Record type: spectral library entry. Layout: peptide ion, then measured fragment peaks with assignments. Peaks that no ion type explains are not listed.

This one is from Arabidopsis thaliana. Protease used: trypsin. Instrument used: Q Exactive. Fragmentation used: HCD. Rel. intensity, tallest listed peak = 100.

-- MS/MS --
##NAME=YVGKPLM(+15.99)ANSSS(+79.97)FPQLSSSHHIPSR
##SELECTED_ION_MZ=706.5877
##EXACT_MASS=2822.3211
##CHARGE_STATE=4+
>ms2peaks
> 235.14(100) "a2"
> 263.14(40) "b2"
> 359.20(34) "y3"
> 449.24(32) "y12(3+)"
> 472.29(8) "y4"
> 539.27(9) "b10(2+)"
> 560.79(10) "y10(2+)"
> 609.35(7) "y5"
> 673.35(76) "y12(2+)"
> 702.33(13) "precursor-NH3(4+)"
> 702.58(18) "precursor-NH3(4+)+i"
> 746.89(13) "y13(2+)"
> 781.40(16) "y14-H3PO4(2+)"
> 792.70(10) "y21(3+)"
> 824.91(11) "y15-H3PO4(2+)"
> 830.38(8) "y14(2+)"
> 854.40(47) "y23(3+)"
> 873.90(7) "y15(2+)"
> 917.42(9) "y16(2+)"
> 990.50(7) "b9"
> 1007.50(8) "y9"
How sure: fairly high, 95%

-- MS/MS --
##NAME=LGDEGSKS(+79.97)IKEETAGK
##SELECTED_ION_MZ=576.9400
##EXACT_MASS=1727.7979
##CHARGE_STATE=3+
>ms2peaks
> 171.11(11) "b2"
> 204.13(6) "y2"
> 245.08(2) "internal DE"
> 275.17(3) "y3"
> 286.14(7) "b3"
> 376.22(4) "y4"
> 381.70(3) "y7(2+)"
> 415.18(2) "b4"
> 438.25(4) "y8(2+)"
> 472.76(6) "y9-H3PO4(2+)"
> 505.26(3) "y5"
> 520.24(4) "y14(3+)"
> 539.24(10) "y15(3+)"
> 544.28(100) "precursor-H3PO4(3+)"
> 570.94(6) "precursor-H2O(3+)"
> 608.83(9) "y12-H3PO4(2+)"
> 629.31(2) "y11(2+)"
> 634.30(8) "y6"
> 657.82(10) "y12(2+)"
> 673.35(8) "y13-H3PO4(2+)"
> 687.33(4) "b7"
> 713.33(3) "y13-H2O(2+)"
> 722.34(6) "y13(2+)"
> 730.87(13) "y14-H3PO4(2+)"
> 756.35(3) "b8-H3PO4"
> 759.38(40) "y15-H3PO4(2+)"
> 762.40(4) "y7"
> 779.85(9) "y14(2+)"
> 799.36(3) "y15-H2O(2+)"
> 808.36(21) "y15(2+)"
> 869.44(3) "b9-H3PO4"
> 875.48(3) "y8"
> 944.51(8) "y9-H3PO4"
How sure: fairly high, 95%
Other possibilities: LGDEGS(+79.97)KSIKEETAGK | very low, 5%

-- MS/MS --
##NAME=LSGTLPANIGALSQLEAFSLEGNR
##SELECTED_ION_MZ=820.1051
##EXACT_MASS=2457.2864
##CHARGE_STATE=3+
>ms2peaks
> 175.12(20) "y1"
> 201.12(20) "b2"
> 289.16(22) "y2"
> 341.18(21) "b4-H2O"
> 346.18(48) "y3"
> 359.19(26) "b4"
> 444.28(24) "a5"
> 454.27(27) "b5-H2O"
> 472.28(42) "b5"
> 475.23(41) "y4"
> 588.31(28) "y5"
> 675.34(96) "y6"
> 822.41(93) "y7"
> 893.45(92) "y8"
> 994.02(21) "y19(2+)"
> 994.52(29) "y19(2+)+i"
> 995.55(30) "b11"
> 1022.49(100) "y9"
> 1135.57(54) "y10"
> 1323.72(19) "b14"
> 1350.67(19) "y12"
How sure: high, 99%